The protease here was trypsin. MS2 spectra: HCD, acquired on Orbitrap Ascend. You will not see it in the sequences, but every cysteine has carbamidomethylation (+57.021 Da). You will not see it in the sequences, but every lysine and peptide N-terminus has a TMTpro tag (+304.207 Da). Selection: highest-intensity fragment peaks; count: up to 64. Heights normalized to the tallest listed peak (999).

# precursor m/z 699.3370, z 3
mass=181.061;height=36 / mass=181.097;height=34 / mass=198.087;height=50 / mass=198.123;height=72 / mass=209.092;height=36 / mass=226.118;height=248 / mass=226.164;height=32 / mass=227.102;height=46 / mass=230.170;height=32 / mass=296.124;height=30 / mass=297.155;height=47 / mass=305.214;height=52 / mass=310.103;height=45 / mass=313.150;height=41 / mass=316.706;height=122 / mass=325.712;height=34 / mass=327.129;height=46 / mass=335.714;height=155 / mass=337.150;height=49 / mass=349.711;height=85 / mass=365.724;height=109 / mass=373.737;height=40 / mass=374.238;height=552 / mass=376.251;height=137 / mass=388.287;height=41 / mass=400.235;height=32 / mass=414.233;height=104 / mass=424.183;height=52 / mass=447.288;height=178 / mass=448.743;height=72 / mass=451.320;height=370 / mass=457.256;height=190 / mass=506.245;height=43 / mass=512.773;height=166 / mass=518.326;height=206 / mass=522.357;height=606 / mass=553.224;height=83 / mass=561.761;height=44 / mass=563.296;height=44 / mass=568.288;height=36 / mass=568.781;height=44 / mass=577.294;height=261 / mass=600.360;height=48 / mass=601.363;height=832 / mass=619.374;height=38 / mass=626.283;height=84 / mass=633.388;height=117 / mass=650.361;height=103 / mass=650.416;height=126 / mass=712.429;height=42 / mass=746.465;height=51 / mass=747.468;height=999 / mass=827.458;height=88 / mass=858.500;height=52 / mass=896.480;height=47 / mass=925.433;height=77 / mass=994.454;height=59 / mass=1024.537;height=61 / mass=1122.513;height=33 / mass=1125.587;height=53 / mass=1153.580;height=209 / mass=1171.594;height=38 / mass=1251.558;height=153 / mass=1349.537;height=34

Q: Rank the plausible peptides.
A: AAAT[Phospho]PES[Phospho]QEPQAK 99%

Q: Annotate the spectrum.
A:
- int PQ-CO, 198.123
- int PE-H2O, 209.092
- int PQ, 226.118
- y1++, 226.164
- int PE, 227.102
- int PQA, 297.155
- tag ion, 305.214
- y3++, 325.712
- y4-NH3++, 365.724
- y4++, 374.238
- b1, 376.251
- b2, 447.288
- y1, 451.320
- b3, 518.326
- y2, 522.357
- b4-H3PO4, 601.363
- y3-NH3, 633.388
- y3, 650.416
- y4, 747.468
- b6-H3PO4, 827.458
- y5-H2O, 858.500
- b6, 925.433
- b7-H3PO4, 994.454
- b8-H3PO4, 1122.513
- b9-H3PO4, 1251.558
- b9, 1349.537

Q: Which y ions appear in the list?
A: y1, y2, y3 and y4.

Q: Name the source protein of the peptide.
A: MARCKS-related protein (MARCKSL1, P49006), residues 145 to 157.

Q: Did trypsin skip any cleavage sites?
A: It has none.

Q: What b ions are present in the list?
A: b1, b2, b3, b6 and b9.